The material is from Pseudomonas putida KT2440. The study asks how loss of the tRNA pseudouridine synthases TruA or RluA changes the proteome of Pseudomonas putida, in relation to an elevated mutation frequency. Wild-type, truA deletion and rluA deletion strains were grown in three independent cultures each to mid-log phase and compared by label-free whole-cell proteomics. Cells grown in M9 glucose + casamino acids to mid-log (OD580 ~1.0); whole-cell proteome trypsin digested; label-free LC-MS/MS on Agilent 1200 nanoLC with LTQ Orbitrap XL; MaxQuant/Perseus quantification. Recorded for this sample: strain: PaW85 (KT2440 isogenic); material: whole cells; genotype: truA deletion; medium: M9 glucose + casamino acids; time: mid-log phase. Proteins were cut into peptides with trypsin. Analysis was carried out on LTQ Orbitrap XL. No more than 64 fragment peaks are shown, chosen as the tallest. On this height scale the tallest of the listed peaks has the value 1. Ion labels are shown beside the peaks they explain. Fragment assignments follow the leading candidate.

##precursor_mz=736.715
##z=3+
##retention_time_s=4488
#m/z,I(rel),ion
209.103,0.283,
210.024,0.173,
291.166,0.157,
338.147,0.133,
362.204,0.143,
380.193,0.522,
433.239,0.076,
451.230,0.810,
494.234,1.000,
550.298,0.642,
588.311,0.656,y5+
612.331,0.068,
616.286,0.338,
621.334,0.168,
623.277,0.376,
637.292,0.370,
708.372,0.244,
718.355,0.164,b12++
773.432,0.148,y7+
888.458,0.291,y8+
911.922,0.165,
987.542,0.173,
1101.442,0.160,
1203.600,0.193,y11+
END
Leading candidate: KTKEQYVQSEVDGKPTGWK
Conf.: 90%
Monoisotopic mass: 2207.1222 Da
Bonds covered: 4 of 18
From protein: DNA topoisomerase 1 (topA, Q88KZ9)
Residues: 837-855
Residues the ladder does not order: K1-Q8, S9-V11, G13-K14, P15-K19